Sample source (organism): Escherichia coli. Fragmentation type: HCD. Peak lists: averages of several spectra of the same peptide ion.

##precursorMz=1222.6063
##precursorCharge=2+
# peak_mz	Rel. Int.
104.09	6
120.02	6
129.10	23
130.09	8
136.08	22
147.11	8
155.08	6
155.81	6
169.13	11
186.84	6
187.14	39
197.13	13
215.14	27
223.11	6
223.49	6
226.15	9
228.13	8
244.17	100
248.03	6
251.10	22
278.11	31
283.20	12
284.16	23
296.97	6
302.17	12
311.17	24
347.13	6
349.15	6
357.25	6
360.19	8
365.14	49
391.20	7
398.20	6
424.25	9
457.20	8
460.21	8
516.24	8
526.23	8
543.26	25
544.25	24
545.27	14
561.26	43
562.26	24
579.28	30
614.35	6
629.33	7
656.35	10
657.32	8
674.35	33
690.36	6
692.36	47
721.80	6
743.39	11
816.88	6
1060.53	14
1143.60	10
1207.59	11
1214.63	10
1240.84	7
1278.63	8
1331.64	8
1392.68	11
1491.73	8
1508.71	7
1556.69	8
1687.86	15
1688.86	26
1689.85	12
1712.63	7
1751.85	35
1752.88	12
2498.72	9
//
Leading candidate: TISYNLPVYN[Deamidated]AFGM[Oxidation]IEQEIPK (99%)
Modifications: deamidation on N10 and oxidation on M14; Explained intensity: 67%; Protein match: Curved DNA-binding protein (cbpA, P36659); Residues: 138-158
Peak annotations:
y1 147.11
y2 244.17
y3 357.25
y5 614.35
y6 743.39
y9 1060.53
y10 1207.59
y11 1278.63
y15 1752.88
b2 215.14
b3 302.17
b5 579.28
b6 692.36
y1-H2O 129.10
y1-NH3 130.09
y2-H2O 226.15
y10-CH4SO 1143.60
y11-CH4SO 1214.63
y15-CH4SO 1688.86
b2-H2O 197.13
b3-H2O 284.16
b5-H2O 561.26
b5-NH3 562.26
b6-H2O 674.35
a2 187.14
internal SY-CO 223.11
internal NL 228.13
internal SY 251.10
internal YN 278.11
internal SYN-H2O 347.13
internal PVY 360.19
internal SYN 365.14
internal YNL 391.20
internal NLPV 424.25
imm. Y 136.08
y15-CH4SO isotope 1689.85